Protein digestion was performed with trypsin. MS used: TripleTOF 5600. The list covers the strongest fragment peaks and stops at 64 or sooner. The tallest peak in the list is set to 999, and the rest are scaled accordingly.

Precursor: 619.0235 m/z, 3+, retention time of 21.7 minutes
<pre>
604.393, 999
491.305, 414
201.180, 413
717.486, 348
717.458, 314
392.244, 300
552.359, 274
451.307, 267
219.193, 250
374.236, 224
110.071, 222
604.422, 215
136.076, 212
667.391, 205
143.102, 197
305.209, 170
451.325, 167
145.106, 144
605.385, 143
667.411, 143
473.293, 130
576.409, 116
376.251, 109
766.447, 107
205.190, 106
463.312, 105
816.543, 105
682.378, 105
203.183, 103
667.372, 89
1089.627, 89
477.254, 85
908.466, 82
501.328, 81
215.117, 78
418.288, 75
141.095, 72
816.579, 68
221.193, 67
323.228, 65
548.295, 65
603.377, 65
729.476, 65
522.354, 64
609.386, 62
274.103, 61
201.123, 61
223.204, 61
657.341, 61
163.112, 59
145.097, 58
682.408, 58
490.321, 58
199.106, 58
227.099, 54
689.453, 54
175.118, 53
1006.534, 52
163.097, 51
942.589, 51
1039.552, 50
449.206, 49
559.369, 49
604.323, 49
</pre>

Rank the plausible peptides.
(+304.21)-SVLIVSGEVDTK(+304.21) - 99%

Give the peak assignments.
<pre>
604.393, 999 b3
491.305, 414 b2
201.180, 413 ?
717.486, 348 b4
717.458, 314 ?
392.244, 300 b1
552.359, 274 y2
451.307, 267 ?
219.193, 250 ?
374.236, 224 ?
110.071, 222 ?
604.422, 215 ?
136.076, 212 ?
667.391, 205 y3
143.102, 197 ?
305.209, 170 whole tag
451.325, 167 y1
145.106, 144 ?
605.385, 143 ?
667.411, 143 ?
473.293, 130 b2-H2O
576.409, 116 a3
376.251, 109 ?
766.447, 107 y4
205.190, 106 ?
463.312, 105 a2
816.543, 105 b5
682.378, 105 ?
203.183, 103 ?
667.372, 89 ?
1089.627, 89 b8
477.254, 85 ?
908.466, 82 ?
501.328, 81 ?
215.117, 78 ?
418.288, 75 ?
141.095, 72 ?
816.579, 68 ?
221.193, 67 ?
323.228, 65 ?
548.295, 65 ?
603.377, 65 ?
729.476, 65 ?
522.354, 64 ?
609.386, 62 ?
274.103, 61 SGE internal
201.123, 61 ?
223.204, 61 ?
657.341, 61 ?
163.112, 59 ?
145.097, 58 ?
682.408, 58 ?
490.321, 58 ?
199.106, 58 ?
227.099, 54 ?
689.453, 54 ?
175.118, 53 ?
1006.534, 52 ?
163.097, 51 ?
942.589, 51 b7-H2O
1039.552, 50 y7
449.206, 49 ?
559.369, 49 ?
604.323, 49 ?
</pre>

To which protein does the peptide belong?
Mitochondrial outer membrane protein porin (Ahy_B05g079689, A0A444ZAL2), residues 287 to 298.